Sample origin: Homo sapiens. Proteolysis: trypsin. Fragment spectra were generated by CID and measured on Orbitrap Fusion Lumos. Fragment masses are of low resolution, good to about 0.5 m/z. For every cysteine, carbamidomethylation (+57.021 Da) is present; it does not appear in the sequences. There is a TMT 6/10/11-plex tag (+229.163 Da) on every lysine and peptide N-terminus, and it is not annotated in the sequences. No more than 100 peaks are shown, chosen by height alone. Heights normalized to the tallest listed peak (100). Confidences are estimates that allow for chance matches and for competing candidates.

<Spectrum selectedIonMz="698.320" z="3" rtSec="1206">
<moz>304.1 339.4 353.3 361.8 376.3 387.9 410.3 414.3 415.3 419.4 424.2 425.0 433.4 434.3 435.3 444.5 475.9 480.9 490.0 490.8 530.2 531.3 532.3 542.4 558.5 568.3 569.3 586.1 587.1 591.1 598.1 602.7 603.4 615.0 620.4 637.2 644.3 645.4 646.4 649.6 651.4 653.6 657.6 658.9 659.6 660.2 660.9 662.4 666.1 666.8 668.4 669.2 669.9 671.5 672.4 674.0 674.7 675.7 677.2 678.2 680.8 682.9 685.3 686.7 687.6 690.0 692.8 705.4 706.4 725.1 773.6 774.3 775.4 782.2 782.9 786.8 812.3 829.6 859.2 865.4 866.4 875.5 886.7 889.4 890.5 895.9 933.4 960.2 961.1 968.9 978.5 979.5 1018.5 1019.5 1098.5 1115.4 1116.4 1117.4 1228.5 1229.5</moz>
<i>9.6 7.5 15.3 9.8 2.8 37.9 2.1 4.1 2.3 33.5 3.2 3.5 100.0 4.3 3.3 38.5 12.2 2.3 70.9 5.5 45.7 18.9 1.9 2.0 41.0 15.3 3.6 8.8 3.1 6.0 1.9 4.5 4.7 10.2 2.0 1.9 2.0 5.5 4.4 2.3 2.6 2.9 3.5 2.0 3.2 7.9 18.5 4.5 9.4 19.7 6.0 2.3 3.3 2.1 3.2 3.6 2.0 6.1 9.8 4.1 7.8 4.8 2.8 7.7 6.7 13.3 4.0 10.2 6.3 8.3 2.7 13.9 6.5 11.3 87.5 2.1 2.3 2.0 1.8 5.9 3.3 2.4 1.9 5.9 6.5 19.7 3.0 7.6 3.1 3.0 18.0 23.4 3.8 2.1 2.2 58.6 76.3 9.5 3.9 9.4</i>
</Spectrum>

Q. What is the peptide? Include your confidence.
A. PSPGHCLPEDEDPEER
Conf.: 99%
Alternative assignments: -

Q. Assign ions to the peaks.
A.
y2	304.1
y4	530.2
y5	645.4
y6	774.3
y6^2	387.9
y7	889.4
y9	1115.4
y9^2	558.5
y10	1228.5
y10^2	615.0
b2	414.3
b4	568.3
b5	705.4
b5^2	353.3
b6	865.4
b6^2	433.4
b7	978.5
b7^2	490.0
b11^2	725.1
b12^2	782.2
b14^2	895.9
y4 13C	531.3
b4 13C	569.3
y6 13C	775.4
b6 13C	866.4